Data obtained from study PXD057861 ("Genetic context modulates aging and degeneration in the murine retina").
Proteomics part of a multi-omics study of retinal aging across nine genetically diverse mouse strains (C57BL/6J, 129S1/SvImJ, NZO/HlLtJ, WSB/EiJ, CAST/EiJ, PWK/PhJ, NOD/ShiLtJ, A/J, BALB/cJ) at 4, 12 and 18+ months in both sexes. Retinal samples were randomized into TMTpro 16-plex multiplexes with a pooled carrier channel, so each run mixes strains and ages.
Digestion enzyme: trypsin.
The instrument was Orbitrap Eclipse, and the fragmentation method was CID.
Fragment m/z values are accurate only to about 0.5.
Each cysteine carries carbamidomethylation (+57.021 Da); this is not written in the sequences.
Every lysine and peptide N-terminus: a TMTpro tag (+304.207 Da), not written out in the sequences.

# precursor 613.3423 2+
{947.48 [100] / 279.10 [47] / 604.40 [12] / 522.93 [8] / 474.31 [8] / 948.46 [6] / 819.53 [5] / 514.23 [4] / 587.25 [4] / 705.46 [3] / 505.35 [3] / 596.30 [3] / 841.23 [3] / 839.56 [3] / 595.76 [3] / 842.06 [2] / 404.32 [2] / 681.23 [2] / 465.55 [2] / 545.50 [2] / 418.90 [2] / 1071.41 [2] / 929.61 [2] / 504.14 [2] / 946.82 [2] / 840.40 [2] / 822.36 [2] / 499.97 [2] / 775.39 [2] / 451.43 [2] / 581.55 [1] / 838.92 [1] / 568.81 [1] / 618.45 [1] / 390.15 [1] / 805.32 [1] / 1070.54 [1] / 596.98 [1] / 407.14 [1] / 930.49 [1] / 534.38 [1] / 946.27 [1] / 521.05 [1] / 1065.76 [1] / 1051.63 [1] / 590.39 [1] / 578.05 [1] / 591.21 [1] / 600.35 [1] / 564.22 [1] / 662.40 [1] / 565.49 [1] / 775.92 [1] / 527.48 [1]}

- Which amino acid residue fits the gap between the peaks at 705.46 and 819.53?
  The gap amounts to 114.07; the matching residue is asparagine (N) at residue mass 114.04.

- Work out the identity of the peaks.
  279.10 [y2 +PY], 404.32 [b1 +V], 505.35 [b2 +T], 705.46 [b4 +LS], 819.53 [b5 +N], 947.48 [b6 +Q], 604.40 [precursor-H2O^2], 948.46 [b6 M+1]

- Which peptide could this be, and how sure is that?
  1) VTLSNQPY - 0.99

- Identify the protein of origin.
  Thy-1 membrane glycoprotein (Thy1, P01831), residues 79 to 86.

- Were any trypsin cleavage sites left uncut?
  There are none.

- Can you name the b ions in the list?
  b1, b2, b4, b5 and b6.